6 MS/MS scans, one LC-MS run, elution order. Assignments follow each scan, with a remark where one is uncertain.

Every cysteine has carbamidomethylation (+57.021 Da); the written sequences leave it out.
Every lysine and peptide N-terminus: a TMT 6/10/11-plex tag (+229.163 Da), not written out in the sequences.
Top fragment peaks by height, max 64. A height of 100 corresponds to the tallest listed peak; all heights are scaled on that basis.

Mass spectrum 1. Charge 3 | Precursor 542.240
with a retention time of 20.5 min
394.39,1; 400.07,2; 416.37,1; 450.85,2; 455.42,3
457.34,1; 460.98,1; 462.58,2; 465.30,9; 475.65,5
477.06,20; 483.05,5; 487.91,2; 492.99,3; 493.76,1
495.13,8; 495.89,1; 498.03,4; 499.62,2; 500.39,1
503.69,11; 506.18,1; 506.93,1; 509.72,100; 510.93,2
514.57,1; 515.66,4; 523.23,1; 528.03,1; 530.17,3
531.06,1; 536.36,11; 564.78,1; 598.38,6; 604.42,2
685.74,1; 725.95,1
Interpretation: none found

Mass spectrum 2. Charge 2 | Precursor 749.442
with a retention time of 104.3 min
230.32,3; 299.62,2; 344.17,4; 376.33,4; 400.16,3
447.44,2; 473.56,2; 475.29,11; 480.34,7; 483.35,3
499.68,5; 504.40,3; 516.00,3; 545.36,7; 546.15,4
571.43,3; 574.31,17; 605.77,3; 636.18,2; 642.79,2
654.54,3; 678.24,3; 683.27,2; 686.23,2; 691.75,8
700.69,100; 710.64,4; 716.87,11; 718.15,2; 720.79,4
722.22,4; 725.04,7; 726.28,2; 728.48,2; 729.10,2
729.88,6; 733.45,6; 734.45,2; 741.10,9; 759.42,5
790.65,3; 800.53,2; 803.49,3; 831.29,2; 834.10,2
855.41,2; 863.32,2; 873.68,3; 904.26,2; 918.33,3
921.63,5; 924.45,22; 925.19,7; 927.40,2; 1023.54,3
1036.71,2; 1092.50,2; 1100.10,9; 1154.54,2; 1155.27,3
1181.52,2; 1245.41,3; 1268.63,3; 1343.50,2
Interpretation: NMVPQQALVIR
Reliability: favoured
Fragment ions: y5 571.43 | y8 924.45 | y9 1023.54 | y10 1154.54 | b1 344.17 | b2 475.29 | b3 574.31 | b6 927.40 | y4-17 483.35

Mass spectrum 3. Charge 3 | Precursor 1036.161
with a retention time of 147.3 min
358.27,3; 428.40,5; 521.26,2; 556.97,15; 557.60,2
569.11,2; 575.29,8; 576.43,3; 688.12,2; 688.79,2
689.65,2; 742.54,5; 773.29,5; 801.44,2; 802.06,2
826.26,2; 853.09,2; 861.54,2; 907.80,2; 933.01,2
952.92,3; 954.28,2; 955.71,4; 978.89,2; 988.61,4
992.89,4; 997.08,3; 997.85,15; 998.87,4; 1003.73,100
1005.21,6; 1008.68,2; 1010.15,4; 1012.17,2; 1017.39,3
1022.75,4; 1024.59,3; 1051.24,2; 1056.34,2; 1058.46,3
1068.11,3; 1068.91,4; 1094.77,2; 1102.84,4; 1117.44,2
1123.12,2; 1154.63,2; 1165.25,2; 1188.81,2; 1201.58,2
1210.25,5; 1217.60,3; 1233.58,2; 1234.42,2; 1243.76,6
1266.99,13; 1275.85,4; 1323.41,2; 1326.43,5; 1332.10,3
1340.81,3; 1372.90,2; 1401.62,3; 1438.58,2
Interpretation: QPS(+79.97)RESTDGSINSYSSEGNLIFPGVR
Reliability: outside chance
Other candidates: QPSRES(+79.97)TDGSINSYSSEGNLIFPGVR, outside chance; QPSRESTDGS(+79.97)INSYSSEGNLIFPGVR, outside chance; QPSREST(+79.97)DGSINSYSSEGNLIFPGVR, outside chance
Fragment ions, assuming the first: y4 428.40 | y5 575.29 | y7 801.44 | y12 1275.85 | y22^2+ 1165.25 | b1 358.27 | b17^2+ 1068.11 | b20^2+ 1210.25 | b21^2+ 1266.99 | b8-98^2+ 556.97 | b12-98^2+ 742.54 | b21-98^2+ 1217.60 | prec-98^3+ 1003.73 | y5 isotope 576.43

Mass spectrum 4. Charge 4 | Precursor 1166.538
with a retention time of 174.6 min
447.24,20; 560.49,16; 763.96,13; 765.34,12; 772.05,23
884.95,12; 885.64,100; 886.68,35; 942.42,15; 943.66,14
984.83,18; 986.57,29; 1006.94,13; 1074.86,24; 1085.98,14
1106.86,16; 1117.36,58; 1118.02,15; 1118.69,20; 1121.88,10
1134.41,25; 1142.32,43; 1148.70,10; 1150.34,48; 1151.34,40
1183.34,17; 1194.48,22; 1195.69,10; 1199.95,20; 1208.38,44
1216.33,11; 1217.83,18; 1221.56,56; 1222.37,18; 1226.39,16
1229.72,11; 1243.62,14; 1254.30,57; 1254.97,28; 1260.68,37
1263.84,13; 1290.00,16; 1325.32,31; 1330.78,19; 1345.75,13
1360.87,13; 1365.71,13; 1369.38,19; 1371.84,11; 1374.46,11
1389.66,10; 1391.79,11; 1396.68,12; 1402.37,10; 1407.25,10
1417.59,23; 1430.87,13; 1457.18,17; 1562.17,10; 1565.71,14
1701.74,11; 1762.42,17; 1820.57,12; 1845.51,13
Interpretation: unknown

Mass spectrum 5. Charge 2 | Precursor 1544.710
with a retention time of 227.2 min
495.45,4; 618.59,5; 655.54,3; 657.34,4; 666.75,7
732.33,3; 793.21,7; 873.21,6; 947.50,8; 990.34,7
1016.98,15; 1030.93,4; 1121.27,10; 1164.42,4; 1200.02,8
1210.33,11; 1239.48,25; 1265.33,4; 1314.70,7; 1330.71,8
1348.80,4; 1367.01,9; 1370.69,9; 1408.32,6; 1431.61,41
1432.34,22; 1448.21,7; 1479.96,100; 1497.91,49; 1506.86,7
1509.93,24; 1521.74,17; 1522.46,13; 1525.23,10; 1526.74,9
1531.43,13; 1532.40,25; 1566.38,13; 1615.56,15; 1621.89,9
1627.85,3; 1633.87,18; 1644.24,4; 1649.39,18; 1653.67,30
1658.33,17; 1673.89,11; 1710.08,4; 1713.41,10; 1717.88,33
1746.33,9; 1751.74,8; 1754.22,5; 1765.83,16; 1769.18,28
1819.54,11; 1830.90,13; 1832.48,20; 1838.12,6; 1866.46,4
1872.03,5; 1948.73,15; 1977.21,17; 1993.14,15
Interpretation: not identified

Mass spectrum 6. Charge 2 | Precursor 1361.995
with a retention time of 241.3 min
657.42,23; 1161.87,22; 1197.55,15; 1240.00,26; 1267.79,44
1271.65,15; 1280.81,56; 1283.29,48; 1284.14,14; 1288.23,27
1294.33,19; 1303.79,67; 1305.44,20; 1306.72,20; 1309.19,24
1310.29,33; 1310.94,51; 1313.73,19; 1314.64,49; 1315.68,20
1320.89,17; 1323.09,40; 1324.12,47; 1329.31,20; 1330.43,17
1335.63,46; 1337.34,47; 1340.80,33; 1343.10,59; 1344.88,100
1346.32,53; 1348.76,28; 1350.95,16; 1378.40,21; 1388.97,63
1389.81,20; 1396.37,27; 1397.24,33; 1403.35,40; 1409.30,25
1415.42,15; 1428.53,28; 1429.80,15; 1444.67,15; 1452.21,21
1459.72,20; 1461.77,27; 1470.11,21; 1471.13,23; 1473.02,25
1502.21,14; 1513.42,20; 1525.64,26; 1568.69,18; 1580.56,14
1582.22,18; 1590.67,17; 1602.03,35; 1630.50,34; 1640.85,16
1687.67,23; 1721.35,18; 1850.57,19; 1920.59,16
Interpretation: unidentified

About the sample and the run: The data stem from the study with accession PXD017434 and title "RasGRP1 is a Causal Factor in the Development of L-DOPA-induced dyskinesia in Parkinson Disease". Sample: Mus musculus. Recorded for this sample: material: striatum; treatment: L-DOPA; extract: phosphopeptide enrichment (Fe-NTA). Protease used: trypsin. Acquisition details: instrument Orbitrap Fusion, fragmentation CID. The fragment scans are low resolution (about ±0.5 m/z).